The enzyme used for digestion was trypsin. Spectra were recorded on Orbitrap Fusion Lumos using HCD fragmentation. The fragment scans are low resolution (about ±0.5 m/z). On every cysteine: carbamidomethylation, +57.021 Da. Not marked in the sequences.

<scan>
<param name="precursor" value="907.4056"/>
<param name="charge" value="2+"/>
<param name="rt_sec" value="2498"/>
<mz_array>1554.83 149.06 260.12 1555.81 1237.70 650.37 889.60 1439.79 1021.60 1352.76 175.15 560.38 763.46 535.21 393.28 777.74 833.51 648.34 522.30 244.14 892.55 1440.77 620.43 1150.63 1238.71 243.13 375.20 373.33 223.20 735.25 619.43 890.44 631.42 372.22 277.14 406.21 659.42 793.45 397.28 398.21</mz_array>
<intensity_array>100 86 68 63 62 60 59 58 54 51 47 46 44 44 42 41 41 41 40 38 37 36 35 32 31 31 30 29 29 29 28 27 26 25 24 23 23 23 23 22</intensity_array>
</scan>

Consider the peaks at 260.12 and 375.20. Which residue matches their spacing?
Gap of 115.08 observed, consistent with residue mass 115.03 for aspartate (D).

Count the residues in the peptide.
Peptide length = 15 residues.

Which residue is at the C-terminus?
R, arginine.

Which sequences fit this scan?
MQDSDSEEEIKEAFR
Posterior probability: 0.99
Not ruled out: n/a

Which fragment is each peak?
m/z 1554.83: y13
m/z 260.12: b2
m/z 1555.81: y13 iso1
m/z 1237.70: y10
m/z 650.37: y5
m/z 1439.79: y12
m/z 1021.60: y8
m/z 1352.76: y11
m/z 175.15: y1
m/z 763.46: y6
m/z 393.28: y3
m/z 522.30: y4
m/z 892.55: y7
m/z 1440.77: y12 iso1
m/z 1150.63: y9
m/z 1238.71: y10 iso1
m/z 243.13: b2-NH3
m/z 375.20: b3
m/z 619.43: y10(2+)
m/z 793.45: b7

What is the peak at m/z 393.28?
At m/z 393.28 the ion is y3, which denotes the last 3 residues (AFR), charge 1+.

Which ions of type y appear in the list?
y1, y3, y4, y5, y6, y7, y8, y9, y10, y11, y12 and y13.

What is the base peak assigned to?
mz=1554.83; ion=y13; description=the last 13 residues (DSDSEEEIKEAFR), charge 1+